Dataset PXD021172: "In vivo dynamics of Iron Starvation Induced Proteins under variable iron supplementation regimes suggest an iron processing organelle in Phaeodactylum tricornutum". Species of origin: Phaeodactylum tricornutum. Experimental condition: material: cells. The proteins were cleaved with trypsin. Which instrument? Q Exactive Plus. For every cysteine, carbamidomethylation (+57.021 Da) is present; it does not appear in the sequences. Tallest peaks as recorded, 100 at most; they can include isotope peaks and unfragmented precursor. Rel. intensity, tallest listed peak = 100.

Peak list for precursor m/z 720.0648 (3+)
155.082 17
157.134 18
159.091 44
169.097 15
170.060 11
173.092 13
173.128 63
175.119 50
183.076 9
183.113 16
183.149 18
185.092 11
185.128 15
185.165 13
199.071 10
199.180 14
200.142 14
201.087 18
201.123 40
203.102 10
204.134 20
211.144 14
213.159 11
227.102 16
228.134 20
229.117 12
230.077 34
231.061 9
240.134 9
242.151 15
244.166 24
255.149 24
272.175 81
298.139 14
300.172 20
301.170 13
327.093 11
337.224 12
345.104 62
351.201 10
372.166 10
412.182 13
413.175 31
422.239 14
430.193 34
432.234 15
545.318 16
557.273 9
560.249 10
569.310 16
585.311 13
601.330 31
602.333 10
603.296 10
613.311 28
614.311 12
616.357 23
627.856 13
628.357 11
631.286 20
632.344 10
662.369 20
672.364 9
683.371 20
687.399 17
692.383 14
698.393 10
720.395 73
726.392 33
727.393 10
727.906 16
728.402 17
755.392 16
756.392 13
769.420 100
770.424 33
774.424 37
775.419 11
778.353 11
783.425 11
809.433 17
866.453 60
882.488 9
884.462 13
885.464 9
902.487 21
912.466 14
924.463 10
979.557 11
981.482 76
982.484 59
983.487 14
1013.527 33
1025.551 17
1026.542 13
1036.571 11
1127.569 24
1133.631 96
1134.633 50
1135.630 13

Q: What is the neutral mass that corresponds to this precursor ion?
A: Mass (neutral) 2157.173 Da, computed as (m/z − 1.00728) × 3.

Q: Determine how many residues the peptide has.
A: Residues: 19.

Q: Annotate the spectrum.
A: 175.119 (y1), 601.330 (y5), 301.170 (y5²⁺), 672.364 (y6), 769.420 (y7), 882.488 (y8), 979.557 (y9), 1036.571 (y10), 1133.631 (y11), 692.383 (y13²⁺), 727.906 (y14²⁺), 809.433 (y15²⁺), 300.172 (b2), 912.466 (b7), 1025.551 (b8), 683.371 (y13-H2O²⁺), 272.175 (a2), 372.166 (int. YAH), 159.091 (imm W), 602.333 (y5+i), 728.402 (y14²⁺+i), 770.424 (y7+i), 1134.633 (y11+i), 1135.630 (y11+2i)

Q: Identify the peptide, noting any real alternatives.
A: WILQYAHIPGPLPAPLTDR (prob. 99%)

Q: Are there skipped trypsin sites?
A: Zero missed sites.

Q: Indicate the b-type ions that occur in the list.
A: b2, b7 and b8.

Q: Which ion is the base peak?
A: m/z 769.420 is due to y7, that is, the last 7 residues (PAPLTDR), charge 1+.

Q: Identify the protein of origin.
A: Pheophorbide a oxygenase domain-containing protein (PTTT1_LOCUS29420, A0A8J9X642), residues 173 to 191.